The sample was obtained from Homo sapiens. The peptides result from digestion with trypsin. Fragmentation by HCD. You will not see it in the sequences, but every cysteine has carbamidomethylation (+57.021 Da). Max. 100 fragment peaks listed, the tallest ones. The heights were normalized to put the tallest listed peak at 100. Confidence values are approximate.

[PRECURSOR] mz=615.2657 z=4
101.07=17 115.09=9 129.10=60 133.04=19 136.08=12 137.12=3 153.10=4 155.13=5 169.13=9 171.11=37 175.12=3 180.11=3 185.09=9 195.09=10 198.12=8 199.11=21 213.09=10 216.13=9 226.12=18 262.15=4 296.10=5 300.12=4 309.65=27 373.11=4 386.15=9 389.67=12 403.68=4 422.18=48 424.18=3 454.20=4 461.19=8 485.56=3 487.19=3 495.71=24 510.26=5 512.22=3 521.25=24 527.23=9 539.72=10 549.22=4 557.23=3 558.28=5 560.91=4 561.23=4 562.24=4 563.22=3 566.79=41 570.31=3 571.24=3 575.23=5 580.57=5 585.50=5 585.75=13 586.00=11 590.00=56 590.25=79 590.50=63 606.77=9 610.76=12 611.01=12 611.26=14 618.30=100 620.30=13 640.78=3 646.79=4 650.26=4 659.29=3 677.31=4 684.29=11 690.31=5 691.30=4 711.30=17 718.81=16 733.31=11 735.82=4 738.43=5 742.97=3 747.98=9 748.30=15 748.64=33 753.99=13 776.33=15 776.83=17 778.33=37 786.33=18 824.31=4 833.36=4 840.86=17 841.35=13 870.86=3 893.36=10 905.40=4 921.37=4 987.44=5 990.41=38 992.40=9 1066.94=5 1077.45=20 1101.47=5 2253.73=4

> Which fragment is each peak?
101.07 (Q immonium), 133.04 (C(cam) immonium), 136.08 (Y immonium), 171.11 (a2), 175.12 (y1), 185.09 (internal SP), 198.12 (internal PQ-CO), 199.11 (b2), 213.09 (internal PD), 216.13 (internal SK), 226.12 (internal PQ), 262.15 (y2), 309.65 (y5²⁺), 386.15 (internal PQC), 389.67 (y6²⁺), 422.18 (y3), 454.20 (b7²⁺), 487.19 (b4), 495.71 (y8²⁺), 521.25 (y4), 560.91 (b15³⁺), 575.23 (b10-NH3²⁺), 590.00 (y20⁴⁺), 590.25 (y20⁴⁺ isotope), 590.50 (y20⁴⁺ 2nd isotope), 610.76 (precursor-H2O⁴⁺), 611.01 (precursor-NH3⁴⁺), 611.26 (precursor-NH3⁴⁺ isotope), 618.30 (y5), 646.79 (y11²⁺), 650.26 (b5), 677.31 (internal PQCYK), 690.31 (y12²⁺), 691.30 (b12²⁺), 711.30 (y18³⁺), 718.81 (y13²⁺), 753.99 (y19³⁺), 776.33 (y14²⁺), 776.83 (y14²⁺ isotope), 778.33 (y6), 786.33 (y20³⁺), 840.86 (b15²⁺), 893.36 (y7), 990.41 (y8), 1077.45 (y9)

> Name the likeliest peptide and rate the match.
* TPQCYKEDGSSKSPDCPVCSR: 99%